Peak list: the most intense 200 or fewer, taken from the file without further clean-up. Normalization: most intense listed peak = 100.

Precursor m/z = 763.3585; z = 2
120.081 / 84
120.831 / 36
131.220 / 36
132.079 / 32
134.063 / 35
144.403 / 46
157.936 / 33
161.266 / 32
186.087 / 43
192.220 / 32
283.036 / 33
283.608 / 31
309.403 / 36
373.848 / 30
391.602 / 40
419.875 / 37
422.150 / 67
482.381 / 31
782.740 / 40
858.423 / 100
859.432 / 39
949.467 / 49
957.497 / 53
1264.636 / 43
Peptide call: FC[+57.0215]NFVASEPDIAR
Confidence in the match: highly likely
Modifications: carbamidomethylation on C2 | Theoretical neutral mass: 1524.7031 Da | Precursor mass error: -0.4 ppm | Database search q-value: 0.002 | Species: Sparus aurata | Observed mass: 1524.702 Da | Residues the ladder does not order: F1-N3, A6-R13
Labelled peaks: y8 at 858.423 | y9 at 957.497 | b3 at 422.150 | Imm-F at 120.081 | y8 isotope at 859.432

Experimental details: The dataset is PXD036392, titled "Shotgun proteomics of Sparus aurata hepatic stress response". The sample was prepared from Sparus aurata. Digestion enzyme: trypsin. What were the spectra measured on? Q Exactive.